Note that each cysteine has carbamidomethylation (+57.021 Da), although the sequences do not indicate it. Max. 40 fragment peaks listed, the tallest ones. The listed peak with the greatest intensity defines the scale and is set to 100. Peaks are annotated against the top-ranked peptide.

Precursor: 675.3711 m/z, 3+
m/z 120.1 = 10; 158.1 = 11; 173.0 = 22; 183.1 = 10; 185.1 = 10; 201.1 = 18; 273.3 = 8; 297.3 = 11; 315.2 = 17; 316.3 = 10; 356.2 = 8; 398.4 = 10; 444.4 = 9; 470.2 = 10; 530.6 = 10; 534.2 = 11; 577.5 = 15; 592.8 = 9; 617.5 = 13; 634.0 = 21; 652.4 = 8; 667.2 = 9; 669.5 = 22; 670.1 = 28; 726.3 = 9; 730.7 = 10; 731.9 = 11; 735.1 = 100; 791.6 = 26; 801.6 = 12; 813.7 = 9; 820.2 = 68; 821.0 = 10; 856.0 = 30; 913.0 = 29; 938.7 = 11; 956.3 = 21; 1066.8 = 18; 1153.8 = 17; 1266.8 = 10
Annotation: 530.6: y4 | 617.5: y5 | 730.7: y6 | 801.6: y7 | 938.7: y8 | 1066.8: y10 | 534.2: y10(2+) | 1153.8: y11 | 577.5: y11(2+) | 1266.8: y12 | 634.0: y12(2+) | 735.1: y14(2+) | 791.6: y15(2+) | 820.2: y16(2+) | 856.0: y17(2+) | 913.0: y18(2+) | 956.3: y19(2+) | 201.1: b2 | 315.2: b3 | 726.3: y14-H2O(2+) | 183.1: b2-H2O | 297.3: b3-H2O | 158.1: y1-NH3 or b3(2+)
Possible peptides:
1. LSNAGLMALSGAHALSLLER	99%
Share of listed intensity explained: 71%
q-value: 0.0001
Measured neutral mass: 2023.091 Da
Residues whose order the peaks leave open: M7-A8, G11-A12, L17-R20

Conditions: The sample under study is from Methylorubrum extorquens PA1. Cleavage enzyme: trypsin. Spectra were recorded on Orbitrap Fusion using HCD fragmentation. MS2 resolution: low (0.5 m/z tolerance).